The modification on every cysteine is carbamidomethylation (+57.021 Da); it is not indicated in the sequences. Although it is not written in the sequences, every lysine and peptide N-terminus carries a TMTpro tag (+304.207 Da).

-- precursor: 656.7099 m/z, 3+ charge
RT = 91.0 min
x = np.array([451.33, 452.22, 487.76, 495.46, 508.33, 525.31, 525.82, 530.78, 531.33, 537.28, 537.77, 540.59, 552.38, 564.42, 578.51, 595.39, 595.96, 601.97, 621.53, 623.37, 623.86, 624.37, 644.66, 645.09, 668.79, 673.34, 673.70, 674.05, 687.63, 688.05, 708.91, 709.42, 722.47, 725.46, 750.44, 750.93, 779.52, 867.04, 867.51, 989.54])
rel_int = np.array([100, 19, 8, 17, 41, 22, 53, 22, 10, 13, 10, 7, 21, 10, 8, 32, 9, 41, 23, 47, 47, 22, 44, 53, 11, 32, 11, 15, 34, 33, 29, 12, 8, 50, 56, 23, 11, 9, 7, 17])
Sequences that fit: {"TIDELLAEGVDGK": 0.99}
Elemental formula: C74[13C]14H148N16[15N]4O29; Monoisotopic mass: 1967.1072 Da; Protein match: Phosphoglycerate kinase (pgk, A0A291Q5S5); Organism: Streptomyces formicae; Measured neutral mass: 1967.108 Da; Order not fixed by the main ion series: T1-I2, D3-L6
Fragment assignments:
m/z 451.33: y1
m/z 452.22: y1 M+1
m/z 495.46: b6^2
m/z 508.33: y2
m/z 530.78: b7^2
m/z 537.77: y8-H2O^2
m/z 595.39: b8^2
m/z 623.37: y3
m/z 623.86: b9^2
m/z 673.34: b10^2
m/z 722.47: y4
m/z 725.46: y11^2
m/z 750.44: b12-H2O^2
m/z 779.52: y5
m/z 989.54: b6

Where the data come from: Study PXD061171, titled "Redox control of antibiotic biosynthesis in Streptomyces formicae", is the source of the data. Sample source (organism): Streptomyces formicae. Experimental condition: material: whole-cell biomass; medium: SFM agar; time: 5 days growth. Digestion of the proteins employed trypsin. The peptide ions were fragmented by CID; the mass spectrometer was Orbitrap Eclipse. Fragment m/z values are accurate only to about 0.5.